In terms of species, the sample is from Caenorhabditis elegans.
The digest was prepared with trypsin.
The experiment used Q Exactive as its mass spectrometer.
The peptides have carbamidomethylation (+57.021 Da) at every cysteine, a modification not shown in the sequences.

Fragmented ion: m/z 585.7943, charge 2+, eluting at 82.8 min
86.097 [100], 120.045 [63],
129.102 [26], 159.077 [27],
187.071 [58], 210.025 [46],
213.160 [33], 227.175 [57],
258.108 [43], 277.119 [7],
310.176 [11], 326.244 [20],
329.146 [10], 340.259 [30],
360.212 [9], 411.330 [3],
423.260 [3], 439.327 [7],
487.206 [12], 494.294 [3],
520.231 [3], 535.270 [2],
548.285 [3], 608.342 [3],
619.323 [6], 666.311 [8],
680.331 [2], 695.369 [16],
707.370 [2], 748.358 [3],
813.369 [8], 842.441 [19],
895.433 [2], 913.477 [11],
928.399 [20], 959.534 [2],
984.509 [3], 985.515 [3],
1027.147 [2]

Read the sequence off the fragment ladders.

The precursor ion (m/z 585.7943, charge 2+) has a neutral mass of 1169.574 Da.

y ladder, read from the C-terminal end, beginning with water plus a proton (19.018):
y2 310.176: +291.158 = possibly K + Y (order not shown)
y3 423.260: +113.084 = L/I
y4 494.294: +71.034 = A
y5 608.342: +114.048 = N
y6 695.369: +87.027 = S
y7 842.441: +147.072 = F
y8 913.477: +71.036 = A
y9 984.509: +71.032 = A
The whole peptide (MH+) lies 186.07 above the last y ion, matching possibly W, or A + D, or E + G (order not shown)

Take a proton (1.007) as the start and read the b series from the N-terminus:
b? 187.071: +186.064 = possibly W, or A + D, or E + G (order not shown)
b? 258.108: +71.037 = A
b? 329.146: +71.038 = A

Putting the steps together: <gap 186.064>AAFSNAL<gap 291.158>. This is not a full sequence. Each L may be isoleucine.

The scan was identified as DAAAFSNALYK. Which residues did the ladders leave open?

Gap 186.064 -> DA (186.064)
Gap 291.158 -> YK (291.158)
Peptide mass: 1169.572 Da (calculated).

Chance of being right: 99%
Identified fragments:
L/I immonium: 86.097
y1-18: 129.102
a2: 159.077
b2: 187.071
b3: 258.108
y2: 310.176
b4: 329.146
y3: 423.260
y4: 494.294
y5: 608.342
y6: 695.369
y7: 842.441
y8: 913.477
y9: 984.509
y9 13C: 985.515